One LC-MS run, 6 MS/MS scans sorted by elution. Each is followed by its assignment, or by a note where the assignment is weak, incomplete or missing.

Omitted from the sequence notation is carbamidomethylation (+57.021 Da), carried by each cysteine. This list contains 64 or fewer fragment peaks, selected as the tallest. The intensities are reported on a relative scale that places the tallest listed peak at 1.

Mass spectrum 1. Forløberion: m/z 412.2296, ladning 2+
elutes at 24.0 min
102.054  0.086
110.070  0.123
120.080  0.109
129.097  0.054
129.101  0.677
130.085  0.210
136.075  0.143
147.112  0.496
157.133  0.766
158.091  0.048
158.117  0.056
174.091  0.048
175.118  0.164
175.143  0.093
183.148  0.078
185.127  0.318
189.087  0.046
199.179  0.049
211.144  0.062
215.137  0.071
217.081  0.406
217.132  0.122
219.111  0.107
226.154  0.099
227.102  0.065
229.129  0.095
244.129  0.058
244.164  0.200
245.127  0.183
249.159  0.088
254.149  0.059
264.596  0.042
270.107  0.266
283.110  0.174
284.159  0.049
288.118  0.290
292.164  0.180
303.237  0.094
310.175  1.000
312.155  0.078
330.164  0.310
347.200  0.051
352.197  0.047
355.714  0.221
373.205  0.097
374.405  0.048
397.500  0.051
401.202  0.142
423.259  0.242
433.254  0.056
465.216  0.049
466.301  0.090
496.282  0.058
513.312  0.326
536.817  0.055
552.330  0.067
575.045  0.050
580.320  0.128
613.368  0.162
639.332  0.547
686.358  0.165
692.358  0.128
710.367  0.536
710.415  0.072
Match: LASEIYK
Confidence: 0.85
Precursor neutral mass: 822.445 Da
Marked peaks:
y1	147.112
y2	310.175
y3	423.259
y5	639.332
y6	710.367
b2	185.127
b4	401.202
y1-H2O	129.101
y1-NH3	130.085
y2-H2O	292.164
y6-H2O	692.358
b3-H2O	254.149
a2	157.133
a3	244.164
a4	373.205
internal-SE-CO	189.087
internal-SE	217.081
internal-ASE-H2O	270.107
internal-ASE	288.118
internal-SEI-H2O	312.155
internal-SEI	330.164
Imm-E	102.054
Imm-Y	136.075

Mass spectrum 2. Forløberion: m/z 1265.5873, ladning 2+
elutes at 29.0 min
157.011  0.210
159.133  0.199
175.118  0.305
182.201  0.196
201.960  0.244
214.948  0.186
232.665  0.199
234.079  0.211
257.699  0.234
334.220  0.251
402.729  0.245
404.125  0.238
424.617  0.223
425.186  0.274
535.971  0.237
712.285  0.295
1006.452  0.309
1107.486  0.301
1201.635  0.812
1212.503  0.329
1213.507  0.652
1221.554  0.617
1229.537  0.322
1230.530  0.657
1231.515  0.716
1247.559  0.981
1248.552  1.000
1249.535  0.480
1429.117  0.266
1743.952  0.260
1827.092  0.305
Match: no peptide assigned
Precursor neutral mass: 2529.160 Da

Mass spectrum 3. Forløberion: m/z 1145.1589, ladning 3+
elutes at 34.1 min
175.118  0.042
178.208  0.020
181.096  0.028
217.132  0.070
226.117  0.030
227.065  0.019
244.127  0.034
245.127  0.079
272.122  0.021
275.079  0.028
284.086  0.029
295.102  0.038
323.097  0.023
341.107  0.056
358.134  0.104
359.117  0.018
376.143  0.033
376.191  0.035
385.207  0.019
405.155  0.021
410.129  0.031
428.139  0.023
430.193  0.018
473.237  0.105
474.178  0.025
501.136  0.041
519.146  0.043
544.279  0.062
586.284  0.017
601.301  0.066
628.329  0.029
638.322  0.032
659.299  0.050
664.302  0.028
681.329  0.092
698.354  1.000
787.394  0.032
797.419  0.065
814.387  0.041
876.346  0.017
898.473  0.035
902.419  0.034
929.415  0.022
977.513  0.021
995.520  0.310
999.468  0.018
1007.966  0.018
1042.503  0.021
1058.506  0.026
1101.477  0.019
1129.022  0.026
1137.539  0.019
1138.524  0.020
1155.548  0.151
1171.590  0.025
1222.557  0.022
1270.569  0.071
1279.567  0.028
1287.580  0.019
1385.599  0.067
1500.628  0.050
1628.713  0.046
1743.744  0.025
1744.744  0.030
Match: unassigned
Precursor neutral mass: 3432.455 Da

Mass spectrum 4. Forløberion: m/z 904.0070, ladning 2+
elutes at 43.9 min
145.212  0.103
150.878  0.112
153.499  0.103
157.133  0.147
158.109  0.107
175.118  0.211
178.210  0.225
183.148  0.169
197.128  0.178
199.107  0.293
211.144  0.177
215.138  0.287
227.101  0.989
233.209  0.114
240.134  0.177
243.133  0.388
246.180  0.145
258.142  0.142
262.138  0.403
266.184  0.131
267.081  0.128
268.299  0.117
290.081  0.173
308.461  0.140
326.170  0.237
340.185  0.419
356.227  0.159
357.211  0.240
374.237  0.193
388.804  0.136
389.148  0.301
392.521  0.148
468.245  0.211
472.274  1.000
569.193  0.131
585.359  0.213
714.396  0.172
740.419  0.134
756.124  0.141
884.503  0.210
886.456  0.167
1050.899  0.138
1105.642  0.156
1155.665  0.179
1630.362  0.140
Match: LAPELQGLTGIELPLDK
Confidence: 0.90
Precursor neutral mass: 1805.999 Da
Marked peaks:
y2	262.138
y4	472.274
y5	585.359
y6	714.396
y8	884.503
y11	1155.665
y3-H2O	357.211
a2	157.133
internal-PLD	326.170
internal-PEL	340.185
internal-PELQ	468.245

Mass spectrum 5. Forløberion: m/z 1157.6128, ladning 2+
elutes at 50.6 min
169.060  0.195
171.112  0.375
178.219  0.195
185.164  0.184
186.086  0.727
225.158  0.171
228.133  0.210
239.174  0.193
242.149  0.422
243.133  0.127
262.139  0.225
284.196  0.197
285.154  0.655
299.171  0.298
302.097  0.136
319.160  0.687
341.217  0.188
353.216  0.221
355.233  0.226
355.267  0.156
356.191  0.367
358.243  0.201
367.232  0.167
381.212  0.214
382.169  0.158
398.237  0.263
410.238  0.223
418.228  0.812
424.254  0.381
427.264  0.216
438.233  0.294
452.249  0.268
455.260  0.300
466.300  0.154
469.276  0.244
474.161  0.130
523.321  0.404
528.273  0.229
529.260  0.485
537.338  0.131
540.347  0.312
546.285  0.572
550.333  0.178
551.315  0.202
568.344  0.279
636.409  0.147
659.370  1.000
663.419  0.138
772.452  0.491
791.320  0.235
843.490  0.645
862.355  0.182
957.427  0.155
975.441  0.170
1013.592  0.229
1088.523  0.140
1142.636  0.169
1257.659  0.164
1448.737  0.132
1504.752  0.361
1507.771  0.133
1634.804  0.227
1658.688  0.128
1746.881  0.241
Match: none found
Precursor neutral mass: 2313.211 Da

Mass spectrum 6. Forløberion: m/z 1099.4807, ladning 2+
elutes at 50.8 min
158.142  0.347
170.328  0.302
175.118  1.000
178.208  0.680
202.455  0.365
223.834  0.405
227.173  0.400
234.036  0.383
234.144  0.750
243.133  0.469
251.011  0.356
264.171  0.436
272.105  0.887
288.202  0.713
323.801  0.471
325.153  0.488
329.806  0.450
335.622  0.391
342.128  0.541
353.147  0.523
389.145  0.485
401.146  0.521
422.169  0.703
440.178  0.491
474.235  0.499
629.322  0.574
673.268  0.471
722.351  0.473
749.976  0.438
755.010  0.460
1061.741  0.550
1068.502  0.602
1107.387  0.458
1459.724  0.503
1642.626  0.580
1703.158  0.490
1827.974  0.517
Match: no confident match
Precursor neutral mass: 2196.947 Da

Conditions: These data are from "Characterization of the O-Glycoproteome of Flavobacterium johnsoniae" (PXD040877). The biological source of the sample is Flavobacterium johnsoniae UW101. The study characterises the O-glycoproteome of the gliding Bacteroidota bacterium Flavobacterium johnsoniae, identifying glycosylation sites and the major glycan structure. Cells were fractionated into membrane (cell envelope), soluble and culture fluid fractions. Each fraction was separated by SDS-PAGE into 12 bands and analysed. Sample conditions: strain: UW101; material: soluble fraction; extract: SDS-PAGE gel bands, trypsin digest. Proteins were proteolysed with trypsin. Data acquired on Orbitrap Fusion Lumos.